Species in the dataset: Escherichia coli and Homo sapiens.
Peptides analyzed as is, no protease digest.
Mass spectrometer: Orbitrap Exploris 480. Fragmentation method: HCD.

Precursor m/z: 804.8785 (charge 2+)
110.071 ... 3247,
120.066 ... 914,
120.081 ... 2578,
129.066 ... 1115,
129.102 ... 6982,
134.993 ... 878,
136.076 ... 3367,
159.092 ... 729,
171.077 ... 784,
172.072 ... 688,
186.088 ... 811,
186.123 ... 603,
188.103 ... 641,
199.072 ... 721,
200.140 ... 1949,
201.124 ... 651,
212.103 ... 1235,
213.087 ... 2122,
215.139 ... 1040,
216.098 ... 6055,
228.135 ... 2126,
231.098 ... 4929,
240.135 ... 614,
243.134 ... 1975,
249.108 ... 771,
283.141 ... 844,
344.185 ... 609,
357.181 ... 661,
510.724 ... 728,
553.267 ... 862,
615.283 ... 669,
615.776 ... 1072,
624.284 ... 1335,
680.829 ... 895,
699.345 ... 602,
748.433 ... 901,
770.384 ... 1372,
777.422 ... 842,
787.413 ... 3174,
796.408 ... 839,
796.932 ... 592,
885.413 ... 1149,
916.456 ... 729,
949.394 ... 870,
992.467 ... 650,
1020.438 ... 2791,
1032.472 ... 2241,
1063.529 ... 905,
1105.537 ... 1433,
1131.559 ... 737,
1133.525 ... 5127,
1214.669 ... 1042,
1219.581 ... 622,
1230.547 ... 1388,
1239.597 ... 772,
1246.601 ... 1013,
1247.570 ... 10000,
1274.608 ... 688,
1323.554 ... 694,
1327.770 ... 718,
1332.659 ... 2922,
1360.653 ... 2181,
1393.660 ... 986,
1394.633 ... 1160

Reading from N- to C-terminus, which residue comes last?
Threonine (T)

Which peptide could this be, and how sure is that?
TNFDAERDALNIET
ID confidence: secure, 99%
Not ruled out: -

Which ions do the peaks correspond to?
120.066 is y1+ +T; 249.108 is y2+ +E; 1131.559 is y10+; 1246.601 is y11+ +D; 1393.660 is y12+ +F; 216.098 is b2+ +TN; 949.394 is b8+; 1020.438 is b9+ +A; 510.724 is b9++; 1133.525 is b10+ +L; 1247.570 is b11+ +N; 624.284 is b11++; 1360.653 is b12+ +I; 680.829 is b12++; 231.098 is y2-H2O+; 344.185 is y3-H2O+; 199.072 is b2-NH3+; 1230.547 is b11-NH3+; 615.283 is b11-H2O++; 615.776 is b11-NH3++; 188.103 is a2+; 1332.659 is a12+; 200.140 is int(LN-CO); 215.139 is int(IE-CO); 228.135 is int(LN); 243.134 is int(IE); 120.081 is Imm-F